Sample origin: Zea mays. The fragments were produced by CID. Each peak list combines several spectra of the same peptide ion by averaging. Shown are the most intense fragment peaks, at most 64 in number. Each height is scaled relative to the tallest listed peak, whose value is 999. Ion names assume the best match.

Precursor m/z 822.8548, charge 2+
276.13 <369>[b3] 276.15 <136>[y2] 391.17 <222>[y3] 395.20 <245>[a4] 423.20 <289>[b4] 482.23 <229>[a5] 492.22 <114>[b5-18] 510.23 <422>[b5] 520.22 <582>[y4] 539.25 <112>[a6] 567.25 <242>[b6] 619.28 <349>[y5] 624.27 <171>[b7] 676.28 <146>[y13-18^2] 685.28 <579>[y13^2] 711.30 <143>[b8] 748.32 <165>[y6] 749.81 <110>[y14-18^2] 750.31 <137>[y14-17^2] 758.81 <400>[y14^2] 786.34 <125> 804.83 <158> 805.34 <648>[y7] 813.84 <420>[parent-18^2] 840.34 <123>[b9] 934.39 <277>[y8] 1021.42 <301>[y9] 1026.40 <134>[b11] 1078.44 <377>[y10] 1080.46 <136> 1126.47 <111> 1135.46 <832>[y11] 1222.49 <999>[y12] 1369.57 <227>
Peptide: GAFFSGGSEGEVEDEK - 99%
PTMs: none | Monoisotopic mass: 1643.6951 Da | Matched intensity: 92% | Backbone bonds with an ion: 13 of 15 | Order not fixed by the main ion series: G1-A2, E15-K16